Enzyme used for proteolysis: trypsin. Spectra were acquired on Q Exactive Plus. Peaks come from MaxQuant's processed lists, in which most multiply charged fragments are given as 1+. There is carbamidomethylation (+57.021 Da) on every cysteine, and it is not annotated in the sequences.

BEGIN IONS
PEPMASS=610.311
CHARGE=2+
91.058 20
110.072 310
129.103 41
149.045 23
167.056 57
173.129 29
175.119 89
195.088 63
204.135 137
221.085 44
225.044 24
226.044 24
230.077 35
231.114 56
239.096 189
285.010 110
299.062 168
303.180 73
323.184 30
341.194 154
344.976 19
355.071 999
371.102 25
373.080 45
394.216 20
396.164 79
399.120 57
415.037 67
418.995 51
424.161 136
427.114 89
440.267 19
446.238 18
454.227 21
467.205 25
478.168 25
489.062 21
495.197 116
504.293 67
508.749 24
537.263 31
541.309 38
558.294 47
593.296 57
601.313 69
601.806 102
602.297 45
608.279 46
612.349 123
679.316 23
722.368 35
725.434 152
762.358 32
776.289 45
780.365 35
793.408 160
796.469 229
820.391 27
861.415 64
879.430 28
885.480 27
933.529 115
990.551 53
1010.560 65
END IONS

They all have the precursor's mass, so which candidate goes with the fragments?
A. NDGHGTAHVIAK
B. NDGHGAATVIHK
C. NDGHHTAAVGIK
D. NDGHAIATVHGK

Pick D, NDGHAIATVHGK. Count of matched b and y ions: 6 for A, 6 for B, 6 for C and 18 for D.

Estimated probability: 99%
Peak identities: 110.07 Imm-H, 129.10 y1-18, 204.14 y2, 230.08 b2, 323.18 y3-18, 341.19 y3, 396.16 a4, 424.16 b4, 440.27 y4, 478.17 b5-17, 495.20 b5, 508.75 b10^2+, 537.26 b11^2+, 541.31 y5, 601.31 prec-18^2+, 601.81 prec-17^2+, 608.28 b6, 612.35 y6, 679.32 b7, 725.43 y7, 762.36 b8-18, 780.37 b8, 796.47 y8, 861.42 b9-18, 879.43 b9, 933.53 y9, 990.55 y10